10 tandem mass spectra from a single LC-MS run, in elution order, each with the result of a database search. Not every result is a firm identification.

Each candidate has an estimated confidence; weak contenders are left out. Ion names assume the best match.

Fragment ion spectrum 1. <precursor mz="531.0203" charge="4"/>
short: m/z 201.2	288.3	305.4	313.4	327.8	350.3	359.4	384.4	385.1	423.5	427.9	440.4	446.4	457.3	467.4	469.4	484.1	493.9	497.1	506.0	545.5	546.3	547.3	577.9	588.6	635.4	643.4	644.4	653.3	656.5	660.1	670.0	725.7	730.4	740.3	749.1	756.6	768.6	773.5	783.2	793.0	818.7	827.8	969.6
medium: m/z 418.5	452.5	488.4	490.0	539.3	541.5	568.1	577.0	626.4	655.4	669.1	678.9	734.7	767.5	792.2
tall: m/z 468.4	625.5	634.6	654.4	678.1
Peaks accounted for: 288.3 (y2), 359.4 (y3), 488.4 (y4), 625.5 (y5), 506.0 (y8(2+)), 541.5 (y9(2+)), 577.0 (y10(2+)), 634.6 (y11(2+)), 678.1 (y12(2+)), 452.5 (y12(3+)), 734.7 (y13(2+)), 490.0 (y13(3+)), 792.2 (y14(2+)), 468.4 (b1), 539.3 (b2), 654.4 (b3), 767.5 (b4), 427.9 (b5(2+)), 969.6 (b6), 749.1 (b11(2+)), 568.1 (y10-18(2+)), 669.1 (y12-18(2+)), 440.4 (a1), 469.4 (b1 13C), 655.4 (b3 13C), 768.6 (b4 13C)
Interpretation: [iTRAQ8plex]-YADLSDAANRN[Deamidated]HEALR
Certainty: 90%
Alternative assignments: [iTRAQ8plex]-YADLSDAAN[Deamidated]RNHEALR [5%]
Precursor neutral mass: 2120.052 Da

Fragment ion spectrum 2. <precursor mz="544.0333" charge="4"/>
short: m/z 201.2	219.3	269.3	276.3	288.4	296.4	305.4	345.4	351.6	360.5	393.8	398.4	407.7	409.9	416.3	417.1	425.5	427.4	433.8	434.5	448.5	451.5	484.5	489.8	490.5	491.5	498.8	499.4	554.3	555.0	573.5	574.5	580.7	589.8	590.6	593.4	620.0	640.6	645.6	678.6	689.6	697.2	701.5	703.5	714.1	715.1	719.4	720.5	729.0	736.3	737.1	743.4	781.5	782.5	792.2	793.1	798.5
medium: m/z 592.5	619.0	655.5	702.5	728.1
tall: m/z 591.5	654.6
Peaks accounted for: no ion series assigned
Interpretation: not identified
Precursor neutral mass: 2172.104 Da

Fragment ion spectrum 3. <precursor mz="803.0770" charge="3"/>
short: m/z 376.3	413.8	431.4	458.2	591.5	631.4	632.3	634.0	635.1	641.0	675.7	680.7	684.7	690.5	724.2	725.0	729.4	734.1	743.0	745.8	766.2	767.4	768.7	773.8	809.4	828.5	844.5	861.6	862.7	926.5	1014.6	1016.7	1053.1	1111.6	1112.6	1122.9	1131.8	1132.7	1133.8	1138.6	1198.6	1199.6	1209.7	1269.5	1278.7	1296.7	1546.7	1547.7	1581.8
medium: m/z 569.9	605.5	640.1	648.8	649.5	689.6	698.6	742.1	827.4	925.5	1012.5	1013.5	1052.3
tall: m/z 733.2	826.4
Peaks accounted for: 458.2 (y4), 632.3 (y6), 826.4 (y8), 413.8 (y8(2+)), 925.5 (y9), 1012.5 (y10), 1111.6 (y11), 1198.6 (y12), 1546.7 (y15), 1016.7 (y19(2+)), 376.3 (b1), 861.6 (b5), 431.4 (b5(2+)), 1138.6 (b7), 569.9 (b7(2+)), 1209.7 (b8), 605.5 (b8(2+)), 1296.7 (b9), 648.8 (b9(2+)), 698.6 (b10(2+)), 742.1 (b11(2+)), 1581.8 (b12), 1052.3 (b18(2+)), 844.5 (b5-17), 689.6 (b10-18(2+)), 733.2 (b11-18(2+)), 640.1 (b9-18(2+) or y18(3+)), 827.4 (y8 13C), 862.7 (b5 13C), 926.5 (y9 13C), 1013.5 (y10 13C), 1112.6 (y11 13C), 1199.6 (y12 13C), 1547.7 (y15 13C)
Interpretation: [iTRAQ8plex]-ALRTDYNASVSVPD[Dehydrated]SSGPER
Certainty: 75%
Alternative assignments: [iTRAQ8plex]-ALRTDYNASVSVPDS[Dehydrated]SGPER [5%]; [iTRAQ8plex]-ALRTDYNASVSVPDSS[Dehydrated]GPER [5%]
Precursor neutral mass: 2406.209 Da

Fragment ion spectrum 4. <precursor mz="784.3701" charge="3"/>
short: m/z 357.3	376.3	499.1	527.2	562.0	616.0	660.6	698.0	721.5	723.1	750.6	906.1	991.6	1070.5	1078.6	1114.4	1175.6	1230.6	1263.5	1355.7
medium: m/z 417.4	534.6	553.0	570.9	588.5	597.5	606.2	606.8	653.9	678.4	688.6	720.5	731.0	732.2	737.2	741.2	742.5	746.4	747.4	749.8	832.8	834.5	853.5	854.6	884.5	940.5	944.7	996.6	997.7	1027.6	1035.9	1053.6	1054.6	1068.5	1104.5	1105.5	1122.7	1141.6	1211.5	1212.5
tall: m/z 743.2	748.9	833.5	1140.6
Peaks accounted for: 853.5 (y6), 940.5 (y7), 1027.6 (y8), 1211.5 (y10), 1355.7 (y12), 678.4 (y12(2+)), 376.3 (b1), 720.5 (b4), 833.5 (b5), 996.6 (b6), 1053.6 (b7), 1140.6 (b8), 597.5 (y10-18(2+)), 1122.7 (b8-18), 653.9 (b10-18(2+)), 741.2 (b12-18(2+)), 721.5 (b4 13C), 834.5 (b5 13C), 854.6 (y6 13C), 997.7 (b6 13C), 1054.6 (b7 13C), 1141.6 (b8 13C), 1212.5 (y10 13C)
Interpretation: [iTRAQ8plex]-ASEQIYGSPSSSP[Oxidation]YEC[Carbamidomethyl]LR
Certainty: 40%
Precursor neutral mass: 2350.088 Da

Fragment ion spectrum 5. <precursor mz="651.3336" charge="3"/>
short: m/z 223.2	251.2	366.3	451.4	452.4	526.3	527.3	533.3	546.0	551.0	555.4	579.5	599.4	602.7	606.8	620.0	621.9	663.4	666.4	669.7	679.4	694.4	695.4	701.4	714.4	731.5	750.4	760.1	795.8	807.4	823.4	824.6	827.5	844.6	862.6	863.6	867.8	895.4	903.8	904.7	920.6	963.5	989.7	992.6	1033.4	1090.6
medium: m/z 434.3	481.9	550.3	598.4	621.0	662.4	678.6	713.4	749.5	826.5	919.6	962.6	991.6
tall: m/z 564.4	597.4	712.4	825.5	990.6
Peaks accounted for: 526.3 (y4), 597.4 (y5), 712.4 (y6), 825.5 (y7), 962.6 (y8), 481.9 (y8(2+)), 1090.6 (y10), 546.0 (y10(2+)), 760.1 (y14(2+)), 434.3 (b1), 533.3 (b2), 662.4 (b3), 749.5 (b4), 862.6 (b5), 919.6 (b6), 990.6 (b7), 564.4 (b8(2+)), 621.0 (b9(2+)), 678.6 (b10(2+)), 694.4 (y6-18), 731.5 (b4-18), 844.6 (b5-18), 555.4 (b8-18(2+)), 527.3 (y4 13C), 598.4 (y5 13C), 663.4 (b3 13C), 713.4 (y6 13C), 750.4 (b4 13C), 826.5 (y7 13C), 863.6 (b5 13C), 920.6 (b6 13C), 963.5 (y8 13C), 991.6 (b7 13C)
Interpretation: [iTRAQ8plex]-EVESIGAHLN[Deamidated]AYSTR
Certainty: 90%
Source protein: Cytochrome b-c1 complex subunit 1, mitochondrial (Uqcrc1, Q68FY0)
Precursor neutral mass: 1950.979 Da

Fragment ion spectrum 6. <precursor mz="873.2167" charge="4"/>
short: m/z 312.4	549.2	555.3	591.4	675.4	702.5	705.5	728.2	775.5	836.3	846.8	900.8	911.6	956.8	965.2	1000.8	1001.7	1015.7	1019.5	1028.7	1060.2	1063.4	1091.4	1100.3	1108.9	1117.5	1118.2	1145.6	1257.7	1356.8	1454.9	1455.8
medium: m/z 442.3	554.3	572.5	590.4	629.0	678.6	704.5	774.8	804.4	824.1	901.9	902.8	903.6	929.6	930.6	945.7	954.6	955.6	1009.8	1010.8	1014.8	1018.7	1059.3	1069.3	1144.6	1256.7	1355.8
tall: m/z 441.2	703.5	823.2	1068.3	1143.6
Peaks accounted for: 312.4 (y2), 675.4 (y5), 804.4 (y6), 954.6 (y13(2+)), 1068.3 (y15(2+)), 590.4 (b3), 703.5 (b4), 929.6 (b6), 1028.7 (b7), 1143.6 (b8), 1256.7 (b9), 629.0 (b9(2+)), 1355.8 (b10), 678.6 (b10(2+)), 1454.9 (b11), 945.7 (y13-18(2+)), 1059.3 (y15-18(2+)), 572.5 (b3-18 or b8(2+)), 1018.7 (y14(2+) or y8), 591.4 (b3 13C), 704.5 (b4 13C), 930.6 (b6 13C), 1144.6 (b8 13C), 1257.7 (b9 13C), 1356.8 (b10 13C), 1455.8 (b11 13C)
Interpretation: [iTRAQ8plex]-GLDIPEVDLVVQSC[Carbamidomethyl]P[Oxidation]PK[iTRAQ8plex]DVESYIHR
Certainty: 25%
Alternative assignments: [iTRAQ8plex]-GLDIPEVDLVVQSC[Carbamidomethyl]PP[Oxidation]K[iTRAQ8plex]DVESYIHR [5%]
Precursor neutral mass: 3488.838 Da

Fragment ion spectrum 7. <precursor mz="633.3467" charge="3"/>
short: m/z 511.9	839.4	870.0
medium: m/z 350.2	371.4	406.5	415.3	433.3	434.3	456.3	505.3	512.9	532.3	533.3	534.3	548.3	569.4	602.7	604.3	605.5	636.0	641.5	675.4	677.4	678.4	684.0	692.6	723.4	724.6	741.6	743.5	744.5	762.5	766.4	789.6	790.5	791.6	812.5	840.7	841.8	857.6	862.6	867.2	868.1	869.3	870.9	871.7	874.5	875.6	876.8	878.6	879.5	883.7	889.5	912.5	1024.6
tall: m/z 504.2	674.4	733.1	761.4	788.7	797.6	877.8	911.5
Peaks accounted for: no ion series assigned
Interpretation: none found
Precursor neutral mass: 1897.018 Da

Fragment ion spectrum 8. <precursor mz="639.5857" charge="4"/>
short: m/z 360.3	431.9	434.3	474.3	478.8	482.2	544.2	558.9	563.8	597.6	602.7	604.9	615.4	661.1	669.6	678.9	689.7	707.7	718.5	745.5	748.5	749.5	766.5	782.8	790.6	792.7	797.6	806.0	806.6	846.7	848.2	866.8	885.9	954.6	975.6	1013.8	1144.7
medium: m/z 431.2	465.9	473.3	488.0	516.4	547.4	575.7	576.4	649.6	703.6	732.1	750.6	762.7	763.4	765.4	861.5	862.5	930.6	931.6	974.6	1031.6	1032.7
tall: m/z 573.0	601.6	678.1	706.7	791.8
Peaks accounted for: 360.3 (y3), 473.3 (y4), 615.4 (y6), 930.6 (y9), 465.9 (y9(2+)), 649.6 (y12(2+)), 678.1 (y13(2+)), 706.7 (y14(2+)), 791.8 (y16(2+)), 848.2 (y17(2+)), 434.3 (b1), 547.4 (b2), 790.6 (b4), 861.5 (b5), 974.6 (b6), 488.0 (b6(2+)), 1031.6 (b7), 516.4 (b7(2+)), 1144.7 (b8), 573.0 (b8(2+)), 601.6 (b9(2+)), 703.6 (b11(2+)), 732.1 (b12(2+)), 745.5 (y7-17), 474.3 (y4 13C), 862.5 (b5 13C), 931.6 (y9 13C), 975.6 (b6 13C), 1032.7 (b7 13C)
Interpretation: [iTRAQ8plex]-ELENALGIGGFGYPAM[Oxidation]AAINAR
Certainty: 98%
Precursor neutral mass: 2554.314 Da

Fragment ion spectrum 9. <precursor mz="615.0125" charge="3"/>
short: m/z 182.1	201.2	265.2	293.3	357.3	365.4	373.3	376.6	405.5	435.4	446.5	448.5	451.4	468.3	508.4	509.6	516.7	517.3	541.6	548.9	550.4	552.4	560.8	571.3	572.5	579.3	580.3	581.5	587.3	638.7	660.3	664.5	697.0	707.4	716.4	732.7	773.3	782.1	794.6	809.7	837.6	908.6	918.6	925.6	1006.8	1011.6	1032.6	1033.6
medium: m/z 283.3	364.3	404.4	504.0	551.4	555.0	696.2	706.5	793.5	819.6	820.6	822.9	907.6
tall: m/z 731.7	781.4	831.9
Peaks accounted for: 182.1 (y1), 283.3 (y2), 837.6 (y7), 404.4 (b1), 551.4 (b2), 664.5 (b3), 793.5 (b4), 907.6 (b5), 1006.8 (b6), 504.0 (b6(2+)), 638.7 (b8(2+)), 696.2 (b9(2+)), 731.7 (b10(2+)), 781.4 (b11(2+)), 831.9 (b12(2+)), 265.2 (y2-18), 364.3 (y3-18), 1032.6 (y9-18), 581.5 (y10-18(2+)), 365.4 (y3-18 13C), 405.5 (b1 13C), 552.4 (b2 13C), 794.6 (b4 13C), 908.6 (b5 13C)
Interpretation: [iTRAQ8plex]-VFLENVIRDAVTY
Certainty: 99%
Source protein: Histone H4 (H4c2, P62804)
Precursor neutral mass: 1842.016 Da

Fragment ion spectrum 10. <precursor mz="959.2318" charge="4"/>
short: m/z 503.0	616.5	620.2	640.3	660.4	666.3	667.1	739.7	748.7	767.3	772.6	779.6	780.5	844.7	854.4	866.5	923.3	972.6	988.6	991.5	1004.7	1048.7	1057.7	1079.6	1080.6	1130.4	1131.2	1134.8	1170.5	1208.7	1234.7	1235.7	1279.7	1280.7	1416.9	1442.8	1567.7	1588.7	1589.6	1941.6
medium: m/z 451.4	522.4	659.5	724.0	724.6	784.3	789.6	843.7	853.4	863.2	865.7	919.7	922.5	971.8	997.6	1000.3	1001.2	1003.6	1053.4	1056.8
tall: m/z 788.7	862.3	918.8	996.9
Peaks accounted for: 451.4 (y1), 522.4 (y2), 659.5 (y3), 772.6 (y4), 843.7 (y5), 1003.6 (y6), 666.3 (y9(2+)), 724.0 (y10(2+)), 788.7 (y11(2+)), 862.3 (y12(2+)), 996.9 (y15(2+)), 1053.4 (y16(2+)), 1134.8 (y17(2+)), 1234.7 (y19(2+)), 620.2 (b6), 767.3 (b7), 1079.6 (b10), 1208.7 (b11), 1279.7 (b12), 640.3 (b12(2+)), 865.7 (b16(2+)), 971.8 (b18(2+)), 1000.3 (b19(2+)), 1056.8 (b20(2+)), 1130.4 (b21(2+)), 918.8 (y13(2+) or y22(3+)), 660.4 (y3 13C), 844.7 (y5 13C), 1004.7 (y6 13C), 1080.6 (b10 13C), 1280.7 (b12 13C)
Interpretation: FQSSAVM[Oxidation]ALQEASEAYLVGLFEDTNLC[Carbamidomethyl]AIHAK[iTRAQ8plex]
Certainty: 99%
Source protein: Histone H3 (H3c13, A6KLN8)
Precursor neutral mass: 3832.898 Da

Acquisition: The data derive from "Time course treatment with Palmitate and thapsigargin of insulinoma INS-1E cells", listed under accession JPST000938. Biological source: Rattus rattus. Sample conditions: material: INS-1E insulinoma cells; strain: INS-1E. Digestion was done with trypsin. Acquired on LTQ Orbitrap Velos with CID. Expect fragment mass errors of up to 0.5 m/z.